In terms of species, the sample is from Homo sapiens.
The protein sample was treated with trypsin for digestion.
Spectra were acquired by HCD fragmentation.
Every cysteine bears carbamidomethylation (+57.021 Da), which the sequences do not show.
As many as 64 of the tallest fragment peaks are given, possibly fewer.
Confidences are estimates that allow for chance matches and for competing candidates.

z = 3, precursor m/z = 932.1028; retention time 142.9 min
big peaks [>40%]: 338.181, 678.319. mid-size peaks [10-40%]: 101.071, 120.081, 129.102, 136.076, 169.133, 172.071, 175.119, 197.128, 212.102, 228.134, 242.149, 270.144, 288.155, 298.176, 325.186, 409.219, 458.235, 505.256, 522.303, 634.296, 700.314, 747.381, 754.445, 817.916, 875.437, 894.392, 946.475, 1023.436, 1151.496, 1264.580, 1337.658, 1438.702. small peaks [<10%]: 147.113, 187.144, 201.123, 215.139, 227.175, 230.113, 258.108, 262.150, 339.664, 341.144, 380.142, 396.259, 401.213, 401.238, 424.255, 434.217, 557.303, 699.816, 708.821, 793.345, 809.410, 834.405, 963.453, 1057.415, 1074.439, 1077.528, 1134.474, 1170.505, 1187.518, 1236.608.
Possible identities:
#1 GNLGMNCQQALQTLIQETDPGADYR isolated at M+1 (very likely)
Bonds covered: 11 of 24; Source protein: Golgi apparatus protein 1 (GLG1, Q92896); Organism: Homo sapiens; Neutral mass: 2793.287 Da (M+1 peak); Order not shown by the fragments: G1-N2, L3-A10, Q12-L14, P20-D23
What each peak is:
- 101.071: imm Q
- 136.076: imm Y
- 172.071: b2
- 175.119: y1
- 338.181: y2
- 339.664: y6^2
- 341.144: int DPGA
- 678.319: y6
- 793.345: y7
- 894.392: y8
- 1023.436: y9
- 1057.415: b10-17
- 1074.439: b10
- 1134.474: y10-17
- 1151.496: y10
- 1170.505: b11-17
- 1187.518: b11
- 1264.580: y11